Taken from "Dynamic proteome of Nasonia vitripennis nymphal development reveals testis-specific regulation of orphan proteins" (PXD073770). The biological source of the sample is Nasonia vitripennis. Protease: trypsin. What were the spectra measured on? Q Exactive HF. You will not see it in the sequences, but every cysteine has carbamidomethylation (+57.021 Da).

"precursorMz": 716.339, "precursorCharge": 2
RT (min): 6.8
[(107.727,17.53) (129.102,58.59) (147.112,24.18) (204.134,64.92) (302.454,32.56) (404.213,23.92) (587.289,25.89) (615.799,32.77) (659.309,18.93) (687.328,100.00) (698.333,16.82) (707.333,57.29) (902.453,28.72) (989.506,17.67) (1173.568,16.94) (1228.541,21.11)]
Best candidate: GGSGPSSSKPADEAGK - secure, 99%
Mods: none
Molecular formula: C57H94N18O25
Monoisotopic mass: 1430.6638 Da
Explained intensity: 85%
Bond coverage: 8 of 15
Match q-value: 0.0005
Measured neutral mass: 1430.663 Da
Residues whose order the peaks leave open: P5-S7, S8-K9, P10-D12, E13-A14
Matched peaks:
147.11 y1
204.13 y2
404.21 y4
687.33 y7
902.45 y9
1173.57 y12
587.29 y12++
615.80 y13++
659.31 y14++
1228.54 b14
129.10 y1-H2O
707.33 prec-H2O++